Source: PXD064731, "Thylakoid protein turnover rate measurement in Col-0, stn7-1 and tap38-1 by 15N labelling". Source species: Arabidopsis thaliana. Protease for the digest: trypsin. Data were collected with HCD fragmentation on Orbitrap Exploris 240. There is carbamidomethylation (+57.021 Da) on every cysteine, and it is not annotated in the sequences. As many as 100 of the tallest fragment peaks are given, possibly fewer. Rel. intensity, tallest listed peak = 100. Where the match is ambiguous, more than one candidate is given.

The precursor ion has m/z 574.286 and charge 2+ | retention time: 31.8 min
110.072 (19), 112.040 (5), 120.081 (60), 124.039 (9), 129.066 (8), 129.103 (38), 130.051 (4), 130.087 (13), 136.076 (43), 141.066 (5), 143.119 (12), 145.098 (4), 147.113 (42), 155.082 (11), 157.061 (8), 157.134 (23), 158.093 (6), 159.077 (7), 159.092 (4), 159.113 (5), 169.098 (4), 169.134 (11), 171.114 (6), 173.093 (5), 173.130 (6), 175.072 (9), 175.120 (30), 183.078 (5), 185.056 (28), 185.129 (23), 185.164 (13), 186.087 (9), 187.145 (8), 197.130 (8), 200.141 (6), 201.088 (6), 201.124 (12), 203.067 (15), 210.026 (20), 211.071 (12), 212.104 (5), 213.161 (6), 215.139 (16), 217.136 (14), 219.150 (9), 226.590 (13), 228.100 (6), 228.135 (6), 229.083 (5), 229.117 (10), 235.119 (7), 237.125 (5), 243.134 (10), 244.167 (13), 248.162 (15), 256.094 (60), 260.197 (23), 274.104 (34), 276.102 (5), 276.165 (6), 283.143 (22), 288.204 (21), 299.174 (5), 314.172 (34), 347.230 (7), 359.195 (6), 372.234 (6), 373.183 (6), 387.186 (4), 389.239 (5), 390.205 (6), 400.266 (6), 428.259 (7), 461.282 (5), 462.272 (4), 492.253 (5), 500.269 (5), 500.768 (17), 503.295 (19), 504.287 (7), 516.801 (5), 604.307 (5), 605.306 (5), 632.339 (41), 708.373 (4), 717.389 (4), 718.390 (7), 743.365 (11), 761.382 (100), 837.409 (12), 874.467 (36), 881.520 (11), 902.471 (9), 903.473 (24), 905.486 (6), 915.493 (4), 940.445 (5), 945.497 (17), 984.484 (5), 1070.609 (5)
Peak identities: 158.093 -> y1-NH3 | 175.072 -> a2 | 175.120 -> y1 | 185.056 -> b2-H2O | 203.067 -> b2 | 256.094 -> b3-H2O | 274.104 -> b3 | 276.165 -> y2 | 314.172 -> int. AIE | 359.195 -> a4 | 373.183 -> y3-NH3 | 387.186 -> b4 | 503.295 -> y4 | 632.339 -> y5 | 743.365 -> y6-H2O | 761.382 -> y6 | 874.467 -> y7 | 945.497 -> y8
Interpretation: N(deam)SAIEELNTR [98%]
Modifications: deamidation on N1
Matched intensity: 34%
Neutral mass: 1146.557 Da